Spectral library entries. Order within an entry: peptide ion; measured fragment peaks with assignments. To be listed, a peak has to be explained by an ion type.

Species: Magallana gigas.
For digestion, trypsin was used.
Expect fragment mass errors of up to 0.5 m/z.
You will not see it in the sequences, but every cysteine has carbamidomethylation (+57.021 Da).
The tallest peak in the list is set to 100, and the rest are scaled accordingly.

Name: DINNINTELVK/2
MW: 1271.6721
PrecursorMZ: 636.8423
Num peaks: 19
201.15 10 a_2
457.30 12 b_4
522.90 68 y_9 2+
553.32 15 b_5-NH3
570.37 44 b_5
571.50 11 b_5 iso1
589.24 12 y_5
627.65 100 prec-H2O 2+
703.43 72 y_6
704.47 23 y_6 iso1
816.49 28 y_7
817.55 14 y_7 iso1
930.54 18 y_8
1027.49 11 b_9
1044.58 31 y_9
1045.55 12 y_9 iso1
1109.60 12 b_10-NH3
1126.57 19 b_10
1127.58 10 b_10 iso1
Chance of being right: 0.99

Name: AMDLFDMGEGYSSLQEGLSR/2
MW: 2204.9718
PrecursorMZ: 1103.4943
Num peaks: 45
432.27 23 y_4
561.28 29 y_5
562.34 10 y_5 iso1
578.24 11 b_5
689.37 37 y_6
690.36 16 y_6 iso1
693.34 21 b_6
802.49 25 y_7
803.42 9 y_7 iso1
824.33 23 b_7
881.39 12 b_8
889.45 57 y_8
890.55 20 y_8 iso1
945.10 13 y_17 2+
958.49 9 y_9-H2O
976.47 100 y_9
977.48 51 y_9 iso1
1010.37 37 b_9
1011.36 14 b_9 iso1
1139.62 21 y_10
1140.66 13 y_10 iso1
1196.60 86 y_11
1197.59 60 y_11 iso1
1212.46 15 b_11-H2O
1213.47 11 b_11-H2O iso1
1230.48 35 b_11
1231.47 27 b_11 iso1
1299.58 9 b_12-H2O
1317.49 14 b_12
1318.49 9 b_12 iso1
1325.65 29 y_12
1326.63 14 y_12 iso1
1382.62 89 y_13
1383.62 63 y_13 iso1
1513.74 29 y_14
1514.74 23 y_14 iso1
1517.63 10 b_14
1518.70 9 b_14 iso1
1628.71 40 y_15
1629.70 30 y_15 iso1
1645.63 12 b_15
1646.80 10 b_15 iso1
1774.75 11 b_16
1775.71 14 y_16
1776.76 13 y_16 iso1
Chance of being right: 0.99

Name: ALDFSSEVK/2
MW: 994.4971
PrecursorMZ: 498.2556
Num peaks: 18
157.17 11 a_2
185.16 16 b_2
246.27 4 y_2
300.28 12 b_3
447.30 5 b_4
462.52 9 y_4 or y_8 2+
489.07 27 prec-H2O 2+
534.32 5 b_5
549.32 15 y_5
550.32 5 y_5 iso1
696.45 19 y_6
697.46 5 y_6 iso1
750.38 3 b_7
793.42 2 y_7-H2O
811.46 100 y_7
812.44 28 y_7 iso1
849.48 6 b_8
850.44 3 b_8 iso1
Chance of being right: 0.99